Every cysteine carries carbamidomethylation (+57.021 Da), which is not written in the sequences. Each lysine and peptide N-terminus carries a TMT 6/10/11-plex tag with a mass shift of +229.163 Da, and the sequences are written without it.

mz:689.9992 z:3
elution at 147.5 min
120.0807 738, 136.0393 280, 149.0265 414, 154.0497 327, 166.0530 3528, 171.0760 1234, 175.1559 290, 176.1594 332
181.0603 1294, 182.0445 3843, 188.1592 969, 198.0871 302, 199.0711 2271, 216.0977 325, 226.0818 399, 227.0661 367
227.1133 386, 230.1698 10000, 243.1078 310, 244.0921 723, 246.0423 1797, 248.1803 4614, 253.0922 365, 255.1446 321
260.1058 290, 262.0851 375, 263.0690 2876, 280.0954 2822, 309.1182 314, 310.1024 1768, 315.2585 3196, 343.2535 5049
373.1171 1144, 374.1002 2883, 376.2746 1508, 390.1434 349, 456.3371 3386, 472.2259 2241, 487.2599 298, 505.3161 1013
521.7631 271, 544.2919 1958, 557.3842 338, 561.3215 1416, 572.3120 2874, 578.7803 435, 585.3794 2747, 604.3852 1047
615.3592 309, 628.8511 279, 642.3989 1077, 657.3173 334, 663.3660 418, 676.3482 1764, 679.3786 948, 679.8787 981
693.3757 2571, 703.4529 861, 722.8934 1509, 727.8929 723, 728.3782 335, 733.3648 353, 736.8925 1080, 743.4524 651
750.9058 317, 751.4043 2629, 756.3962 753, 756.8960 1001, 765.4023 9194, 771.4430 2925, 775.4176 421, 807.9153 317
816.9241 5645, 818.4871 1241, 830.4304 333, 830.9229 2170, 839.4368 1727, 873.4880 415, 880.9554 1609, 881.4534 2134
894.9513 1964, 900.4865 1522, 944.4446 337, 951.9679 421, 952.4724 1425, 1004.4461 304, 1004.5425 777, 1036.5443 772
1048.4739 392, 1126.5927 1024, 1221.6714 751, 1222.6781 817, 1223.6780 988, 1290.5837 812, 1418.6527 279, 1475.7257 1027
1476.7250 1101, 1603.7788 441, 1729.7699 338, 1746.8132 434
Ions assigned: 230.1698 -> tag ion | 765.4023 -> b12++ | 343.2535 -> b1 | 166.0530 -> y1 | 456.3371 -> b2 | 315.2585 -> a1 | 771.4430 -> b5 | 263.0690 -> y2-NH3 | 572.3120 -> b8++ | 280.0954 -> y2 | 585.3794 -> b3 | 693.3757 -> b10++ | 830.9229 -> b13++ | 894.9513 -> b14++ | 900.4865 -> b6 | 736.8925 -> b11++ | 642.3989 -> b4 | 1126.5927 -> b8-NH3 | 756.8960 -> b12-NH3++ | 756.3962 -> b12-H2O++ | 727.8929 -> b11-H2O++ | 743.4524 -> a5 | 951.9679 -> b15++ | 262.0851 -> y2-H2O | 390.1434 -> y3-H2O | 557.3842 -> a3 | 728.3782 -> b11-NH3++ | 216.0977 -> y2-CH4SO | 628.8511 -> b9++
Proposed peptides:
- LLEGEESRLESGMQNM(ox) - 99%
Mods: oxidation on M16 | Formula: C81[13C]4H143N22[15N]O32S2 | Error: -2.8 ppm | Matched intensity: 47% | From protein: Keratin, type II cytoskeletal 8 (KRT8, P05787) | Residues: 394-409 | Stretches of unproven order: S7-R8

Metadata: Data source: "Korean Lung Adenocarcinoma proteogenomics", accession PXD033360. The specimen is from Homo sapiens. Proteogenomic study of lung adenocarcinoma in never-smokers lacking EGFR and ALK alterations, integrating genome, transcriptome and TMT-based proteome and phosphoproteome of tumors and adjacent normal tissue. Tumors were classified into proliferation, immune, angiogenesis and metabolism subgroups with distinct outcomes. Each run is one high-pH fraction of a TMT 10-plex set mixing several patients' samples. Conditions of this sample: material: lung tissue; clinical group: never-smoker lung adenocarcinoma without EGFR or ALK alteration; extract: tryptic peptides, high-pH reversed-phase fraction, global proteome; fraction: 21. Peptides were generated by digestion with trypsin. MS2 spectra: HCD, acquired on Q Exactive.